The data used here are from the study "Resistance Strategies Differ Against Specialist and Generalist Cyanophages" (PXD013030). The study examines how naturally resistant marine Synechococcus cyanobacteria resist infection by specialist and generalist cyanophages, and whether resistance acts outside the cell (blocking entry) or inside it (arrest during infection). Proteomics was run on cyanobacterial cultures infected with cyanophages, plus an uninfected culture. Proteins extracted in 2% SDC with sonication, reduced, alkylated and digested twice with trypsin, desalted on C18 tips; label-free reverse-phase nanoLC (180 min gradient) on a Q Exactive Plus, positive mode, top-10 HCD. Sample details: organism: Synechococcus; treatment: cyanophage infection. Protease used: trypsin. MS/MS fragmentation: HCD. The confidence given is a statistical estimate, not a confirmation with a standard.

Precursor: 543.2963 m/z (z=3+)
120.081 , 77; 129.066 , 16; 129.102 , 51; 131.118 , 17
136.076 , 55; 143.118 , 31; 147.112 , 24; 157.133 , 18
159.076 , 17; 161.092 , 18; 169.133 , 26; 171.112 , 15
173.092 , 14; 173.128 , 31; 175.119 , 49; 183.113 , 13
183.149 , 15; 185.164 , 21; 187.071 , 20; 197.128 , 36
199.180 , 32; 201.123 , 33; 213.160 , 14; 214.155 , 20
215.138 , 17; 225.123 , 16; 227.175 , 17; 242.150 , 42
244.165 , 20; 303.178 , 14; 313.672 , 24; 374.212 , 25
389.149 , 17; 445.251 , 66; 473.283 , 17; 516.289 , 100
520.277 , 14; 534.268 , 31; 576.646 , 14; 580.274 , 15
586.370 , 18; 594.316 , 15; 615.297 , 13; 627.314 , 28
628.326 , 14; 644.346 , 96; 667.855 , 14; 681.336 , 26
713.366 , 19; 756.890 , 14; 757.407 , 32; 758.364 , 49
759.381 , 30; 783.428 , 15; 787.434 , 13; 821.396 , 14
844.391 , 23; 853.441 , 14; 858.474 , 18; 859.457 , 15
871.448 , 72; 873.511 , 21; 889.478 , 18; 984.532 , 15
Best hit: GGLSKADELLQAAAQR
Est. probability: 99%
Modifications: none; Elemental formula: C68H118N22O24; Mass error: -1.1 ppm; Share of listed intensity explained: 33%; Cleavages seen: 9 of 15; Residues the ladder does not order: L3-E8
Ion assignments:
175.119  y1+
303.178  y2+
374.212  y3+
445.251  y4+
516.289  y5+
627.314  y6-NH3+
644.346  y6+
757.407  y14++
758.364  b8+
853.441  b9-H2O+
871.448  b9+
984.532  b10+